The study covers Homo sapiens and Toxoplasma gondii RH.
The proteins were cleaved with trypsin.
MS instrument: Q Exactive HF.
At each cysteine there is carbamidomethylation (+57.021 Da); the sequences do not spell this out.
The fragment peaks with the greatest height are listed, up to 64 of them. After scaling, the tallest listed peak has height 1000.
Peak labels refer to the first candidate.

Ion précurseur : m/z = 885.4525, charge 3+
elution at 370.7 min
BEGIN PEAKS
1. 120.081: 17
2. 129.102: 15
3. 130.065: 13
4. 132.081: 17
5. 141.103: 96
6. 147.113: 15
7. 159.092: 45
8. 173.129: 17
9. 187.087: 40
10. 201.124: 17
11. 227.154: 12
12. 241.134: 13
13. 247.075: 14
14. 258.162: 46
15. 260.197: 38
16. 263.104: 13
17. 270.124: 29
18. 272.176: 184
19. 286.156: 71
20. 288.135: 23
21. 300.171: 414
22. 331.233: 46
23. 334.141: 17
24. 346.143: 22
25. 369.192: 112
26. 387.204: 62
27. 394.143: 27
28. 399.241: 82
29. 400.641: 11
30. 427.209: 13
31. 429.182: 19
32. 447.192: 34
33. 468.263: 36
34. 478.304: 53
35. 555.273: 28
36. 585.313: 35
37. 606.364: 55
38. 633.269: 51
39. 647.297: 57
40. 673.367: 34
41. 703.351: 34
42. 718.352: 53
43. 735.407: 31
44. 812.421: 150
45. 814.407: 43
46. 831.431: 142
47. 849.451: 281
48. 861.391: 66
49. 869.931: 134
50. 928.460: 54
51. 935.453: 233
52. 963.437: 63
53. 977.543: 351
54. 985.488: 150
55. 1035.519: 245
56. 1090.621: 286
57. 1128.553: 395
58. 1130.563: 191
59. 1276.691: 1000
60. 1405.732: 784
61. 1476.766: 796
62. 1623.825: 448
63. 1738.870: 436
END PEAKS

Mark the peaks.
147.113: y1 +K | 260.197: y2 +L | 331.233: y3 +A | 478.304: y4 +F | 606.364: y5 +Q | 735.407: y6 +E | 849.451: y7 +N | 977.543: y8 +K | 1090.621: y9 +L | 1276.691: y11 +GE | 1405.732: y12 +E | 1476.766: y13 +A | 1623.825: y14 +F | 812.421: y14^2+ | 1738.870: y15 +D | 869.931: y15^2+ | 935.453: y16^2+ +M | 1035.519: y18^2+ +TV | 1128.553: y19^2+ +W | 300.171: b2 +IW | 399.241: b3 +V | 585.313: b4 +W | 129.102: y1-18 | 831.431: y7-18 | 272.176: a2 | 173.129: TV-28 internal | 201.124: TV internal | 247.075: MD internal | 258.162: WV-28 internal | 263.104: DF internal | 270.124: WT-18 internal | 286.156: WV internal | 288.135: WT internal | 334.141: DFA internal | 346.143: VMD internal | 369.192: VWT-18 internal | 387.204: VWT internal | 394.143: MDF internal | 447.192: TVMD internal | 120.081: imm(F) | 159.092: imm(W)

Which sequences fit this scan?
IWVWTVMDFAEGELKNEQFALK
Match confidence: 99%

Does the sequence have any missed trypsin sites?
1, located after K15.

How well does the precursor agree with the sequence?
The m/z calculates to 885.4490, so the error is +4.0 ppm.